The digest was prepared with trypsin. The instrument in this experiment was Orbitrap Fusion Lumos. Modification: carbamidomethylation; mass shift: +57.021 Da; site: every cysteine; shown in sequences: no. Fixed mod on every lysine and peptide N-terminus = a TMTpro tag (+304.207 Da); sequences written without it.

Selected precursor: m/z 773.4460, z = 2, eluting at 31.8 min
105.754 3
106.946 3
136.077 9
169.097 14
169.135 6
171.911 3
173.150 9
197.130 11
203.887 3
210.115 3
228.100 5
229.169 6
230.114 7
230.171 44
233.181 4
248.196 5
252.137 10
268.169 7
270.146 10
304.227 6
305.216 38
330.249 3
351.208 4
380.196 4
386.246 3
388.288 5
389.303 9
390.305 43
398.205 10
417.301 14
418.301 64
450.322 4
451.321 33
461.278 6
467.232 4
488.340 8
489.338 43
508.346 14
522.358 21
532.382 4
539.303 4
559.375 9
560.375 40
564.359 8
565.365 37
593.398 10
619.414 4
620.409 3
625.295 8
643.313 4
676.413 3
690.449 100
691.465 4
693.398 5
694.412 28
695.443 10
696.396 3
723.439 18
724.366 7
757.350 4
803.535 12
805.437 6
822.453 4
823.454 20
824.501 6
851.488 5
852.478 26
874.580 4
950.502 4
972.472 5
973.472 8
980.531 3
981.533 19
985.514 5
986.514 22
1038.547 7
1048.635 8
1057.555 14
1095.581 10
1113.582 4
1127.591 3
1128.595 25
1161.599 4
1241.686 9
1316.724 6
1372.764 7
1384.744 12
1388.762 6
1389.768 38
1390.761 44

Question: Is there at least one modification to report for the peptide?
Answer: None.

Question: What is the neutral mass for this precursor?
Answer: 1544.877 Da, obtained as 2 × (m/z − 1.00728).

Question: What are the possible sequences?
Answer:
* IAAYEEGGK: 99%

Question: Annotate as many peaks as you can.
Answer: b1 at 418.301, b2 at 489.338, a1 at 390.305, b3 at 560.375, tag ion at 305.216, y3 at 565.365, y1 at 451.321, y4 at 694.412, b5 at 852.478, y8 at 1128.595, y6 at 986.514, y5 at 823.454, b6 at 981.533, b4 at 723.439, y2 at 508.346, y7 at 1057.555, a4 at 695.443, b8 at 1095.581, Imm-Y at 136.077, b7 at 1038.547, y5-18 at 805.437, a3 at 532.382

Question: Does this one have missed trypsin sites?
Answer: None were missed.